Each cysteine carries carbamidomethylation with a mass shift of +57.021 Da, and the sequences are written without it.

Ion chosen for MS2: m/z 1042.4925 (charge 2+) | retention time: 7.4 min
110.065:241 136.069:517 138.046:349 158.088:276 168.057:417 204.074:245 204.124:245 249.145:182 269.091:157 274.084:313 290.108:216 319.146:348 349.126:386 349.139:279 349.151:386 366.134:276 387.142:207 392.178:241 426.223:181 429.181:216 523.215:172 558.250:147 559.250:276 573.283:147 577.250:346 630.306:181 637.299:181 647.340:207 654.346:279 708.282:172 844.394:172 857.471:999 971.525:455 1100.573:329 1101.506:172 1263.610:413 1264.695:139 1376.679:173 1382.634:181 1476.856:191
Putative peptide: NAYLDMLYENPLNTIDGK (tentative) or NAYLDMLYENPLNTLDGK (doubtful)
Neutral mass: 2082.970 Da
Ion assignments under the best match:
647.340 → y(6)
857.471 → y(8)
971.525 → y(9)
1100.573 → y(10)
1263.610 → y(11)
1376.679 → y(12)
349.151 → b(3)
630.306 → y(6)-17
559.250 → b(5)-18
654.346 → internal PLNTID

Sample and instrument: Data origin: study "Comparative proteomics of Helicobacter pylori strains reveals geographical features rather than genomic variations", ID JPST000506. Recorded for this sample: organism: Helicobacter pylori. Digestion: trypsin.